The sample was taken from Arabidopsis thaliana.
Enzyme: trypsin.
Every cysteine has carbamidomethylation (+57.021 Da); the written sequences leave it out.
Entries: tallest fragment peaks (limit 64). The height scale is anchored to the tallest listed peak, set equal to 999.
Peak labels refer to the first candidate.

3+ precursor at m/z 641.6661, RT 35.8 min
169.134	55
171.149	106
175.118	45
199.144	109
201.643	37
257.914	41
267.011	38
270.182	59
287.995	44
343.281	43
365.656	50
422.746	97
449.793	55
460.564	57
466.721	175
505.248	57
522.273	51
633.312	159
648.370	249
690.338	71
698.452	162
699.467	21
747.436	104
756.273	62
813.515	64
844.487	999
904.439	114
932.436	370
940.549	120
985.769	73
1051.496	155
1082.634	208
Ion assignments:
175.118 y1+
648.370 y6+
747.436 y7+
844.487 y8+
422.746 y8++
505.248 b4+
633.312 b5+
690.338 b6+
932.436 b8+
466.721 b8++
904.439 a8+
Top candidate: RSNFQGNQFPVTTTVAR - 0.99
Formula: C83H131N27O26
Residues whose order the peaks leave open: R1-F4, N7-Q8, T12-A16